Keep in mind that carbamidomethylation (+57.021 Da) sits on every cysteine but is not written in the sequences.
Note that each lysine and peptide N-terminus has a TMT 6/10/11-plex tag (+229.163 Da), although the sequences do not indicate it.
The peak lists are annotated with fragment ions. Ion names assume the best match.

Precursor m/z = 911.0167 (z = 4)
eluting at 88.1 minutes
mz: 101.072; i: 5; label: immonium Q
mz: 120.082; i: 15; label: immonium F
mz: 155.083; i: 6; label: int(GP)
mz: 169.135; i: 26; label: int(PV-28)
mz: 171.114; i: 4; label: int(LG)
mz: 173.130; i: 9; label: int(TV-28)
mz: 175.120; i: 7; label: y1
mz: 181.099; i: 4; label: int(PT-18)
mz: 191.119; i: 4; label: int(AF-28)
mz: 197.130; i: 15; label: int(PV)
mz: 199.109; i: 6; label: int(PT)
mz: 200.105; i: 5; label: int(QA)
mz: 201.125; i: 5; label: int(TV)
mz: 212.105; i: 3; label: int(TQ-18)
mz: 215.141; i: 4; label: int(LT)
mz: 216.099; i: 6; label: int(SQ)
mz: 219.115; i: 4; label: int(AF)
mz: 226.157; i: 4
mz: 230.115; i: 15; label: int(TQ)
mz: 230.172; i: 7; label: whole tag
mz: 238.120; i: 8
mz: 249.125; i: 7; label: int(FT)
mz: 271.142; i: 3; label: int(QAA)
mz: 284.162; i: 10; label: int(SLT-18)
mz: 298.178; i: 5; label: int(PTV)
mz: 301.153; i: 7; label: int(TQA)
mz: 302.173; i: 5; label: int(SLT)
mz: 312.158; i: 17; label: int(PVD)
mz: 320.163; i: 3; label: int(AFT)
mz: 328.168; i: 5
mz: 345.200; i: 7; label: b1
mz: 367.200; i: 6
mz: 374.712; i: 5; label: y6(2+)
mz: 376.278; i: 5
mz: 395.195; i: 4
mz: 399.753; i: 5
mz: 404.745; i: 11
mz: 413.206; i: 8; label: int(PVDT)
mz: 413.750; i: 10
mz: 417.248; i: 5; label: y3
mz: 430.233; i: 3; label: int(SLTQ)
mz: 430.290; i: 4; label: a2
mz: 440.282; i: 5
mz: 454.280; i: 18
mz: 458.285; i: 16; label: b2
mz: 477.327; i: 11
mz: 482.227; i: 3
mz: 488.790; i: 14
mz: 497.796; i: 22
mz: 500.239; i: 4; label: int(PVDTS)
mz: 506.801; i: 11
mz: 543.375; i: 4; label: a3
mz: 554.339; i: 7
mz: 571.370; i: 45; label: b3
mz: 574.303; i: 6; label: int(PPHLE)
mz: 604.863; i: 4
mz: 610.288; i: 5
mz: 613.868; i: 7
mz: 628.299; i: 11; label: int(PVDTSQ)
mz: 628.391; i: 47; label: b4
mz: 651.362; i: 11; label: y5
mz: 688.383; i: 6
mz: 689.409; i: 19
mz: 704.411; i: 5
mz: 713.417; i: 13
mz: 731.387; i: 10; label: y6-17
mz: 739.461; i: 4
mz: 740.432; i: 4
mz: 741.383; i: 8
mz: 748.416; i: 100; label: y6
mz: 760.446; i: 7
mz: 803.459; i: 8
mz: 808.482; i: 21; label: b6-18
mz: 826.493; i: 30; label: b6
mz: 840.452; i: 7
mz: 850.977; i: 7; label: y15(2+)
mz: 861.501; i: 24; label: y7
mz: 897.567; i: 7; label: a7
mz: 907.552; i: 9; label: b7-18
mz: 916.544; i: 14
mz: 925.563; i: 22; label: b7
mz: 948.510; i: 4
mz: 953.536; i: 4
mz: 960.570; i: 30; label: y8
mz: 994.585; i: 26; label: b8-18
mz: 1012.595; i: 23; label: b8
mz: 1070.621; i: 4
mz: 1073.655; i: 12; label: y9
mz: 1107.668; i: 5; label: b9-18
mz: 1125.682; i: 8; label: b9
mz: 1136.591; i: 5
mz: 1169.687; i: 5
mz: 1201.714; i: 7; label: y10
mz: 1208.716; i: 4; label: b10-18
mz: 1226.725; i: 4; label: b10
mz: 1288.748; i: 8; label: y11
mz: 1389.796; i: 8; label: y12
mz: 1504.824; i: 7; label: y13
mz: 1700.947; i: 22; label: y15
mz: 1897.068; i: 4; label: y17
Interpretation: DLLGPTVSLTQAAFTPVPVDTSQIVLPPHLER
Assignment confidence: 90%
Not ruled out: nothing close
Mods: only the fixed ones; Chemical formula: C163[13C]4H271N40[15N]O49; Calculated mass: 3640.0079 Da; Matched intensity: 73%; From protein: Ryanodine receptor 2 (Ryr2, E9Q401); Location: 849-880; Taxon: Mus musculus; Order not fixed by the main ion series: P5-T6, Q11-T15, P16-V17, P18-V19, P28-H29, L30-E31

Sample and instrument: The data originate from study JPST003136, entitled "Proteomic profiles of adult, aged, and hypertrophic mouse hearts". The sample under study is from Mus musculus. Sample conditions: strain: C57BL/6J; material: heart left ventricle. The digesting enzyme was trypsin. Data were collected with HCD fragmentation on Q Exactive.